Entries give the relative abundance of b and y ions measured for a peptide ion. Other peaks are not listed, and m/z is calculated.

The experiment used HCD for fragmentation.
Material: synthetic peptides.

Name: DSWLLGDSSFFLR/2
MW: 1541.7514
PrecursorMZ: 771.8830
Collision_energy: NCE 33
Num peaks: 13
175.119 66 y1
203.066 4 b2
288.203 8 y2
389.146 40 b3
435.271 7 y3
502.230 17 b4
582.340 6 y4
669.372 6 y5
756.404 52 y6
871.431 14 y7
928.452 100 y8
1041.536 65 y9
1154.620 27 y10

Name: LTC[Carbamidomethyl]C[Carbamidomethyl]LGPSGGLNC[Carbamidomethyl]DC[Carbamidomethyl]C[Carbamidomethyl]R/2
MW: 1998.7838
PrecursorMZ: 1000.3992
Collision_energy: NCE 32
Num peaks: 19
175.119 4 y1
215.139 4 b2
335.150 3 y2
375.170 4 b3
495.180 26 y3
535.200 8 b4
610.207 9 y4
648.250 4 y11++
676.761 10 y12++
770.238 15 y5
884.281 17 y6
997.365 8 y7
1054.386 14 y8
1111.408 24 y9
1198.440 10 y10
1295.493 74 y11
1352.514 100 y12
1465.598 22 y13
1625.629 4 y14

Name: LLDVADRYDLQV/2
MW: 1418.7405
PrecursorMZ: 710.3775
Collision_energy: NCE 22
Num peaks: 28
118.086 3 y1
227.175 37 b2
246.145 43 y2
342.202 37 b3
359.229 10 y3
441.271 15 b4
473.753 1 b8++
474.256 2 y4
512.308 8 b5
531.267 10 b9++
539.780 1 y9++
587.809 21 b10++
597.293 2 y10++
627.335 3 b6
637.319 2 y5
651.838 100 b11++
653.836 3 y11++
783.436 6 b7
793.420 3 y6
908.447 12 y7
946.499 8 b8
979.484 24 y8
1061.526 25 b9
1078.553 7 y9
1174.610 50 b10
1193.580 28 y10
1302.669 6 b11
1306.664 1 y11

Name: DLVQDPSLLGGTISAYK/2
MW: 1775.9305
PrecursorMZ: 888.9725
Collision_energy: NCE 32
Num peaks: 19
147.113 8 y1
229.118 100 b2
310.176 12 y2
328.187 26 b3
381.213 6 y3
456.245 4 b4
468.245 16 y4
571.272 5 b5
581.329 7 y5
603.840 5 y12++
682.377 4 y6
739.398 12 y7
796.420 51 y8
909.504 25 y9
1022.588 9 y10
1109.620 7 y11
1206.673 68 y12
1321.700 23 y13
1449.758 4 y14

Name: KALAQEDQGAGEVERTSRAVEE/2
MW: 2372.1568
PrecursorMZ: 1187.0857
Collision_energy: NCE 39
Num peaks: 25
148.060 3 y1
200.139 10 b2
313.223 15 b3
384.261 21 b4
512.319 8 b5
603.310 7 y5
641.362 7 b6
690.342 12 y6
745.366 12 y14++
756.389 27 b7
791.389 16 y7
791.895 4 b15++
809.395 100 y15++
866.908 10 y16++
884.447 6 b8
941.469 5 b9
947.490 9 y8
963.985 4 b18++
995.459 3 y18++
999.504 3 b19++
1012.506 4 b10
1030.978 6 y19++
1087.520 5 y20++
1113.559 14 b21++
1175.601 3 y10

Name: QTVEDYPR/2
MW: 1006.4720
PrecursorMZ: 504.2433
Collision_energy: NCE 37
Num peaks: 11
175.119 27 y1
230.114 6 b2
272.172 35 y2
329.182 1 b3
435.235 100 y3
440.214 6 y7++
458.225 1 b4
550.262 42 y4
679.305 69 y5
778.373 50 y6
879.421 12 y7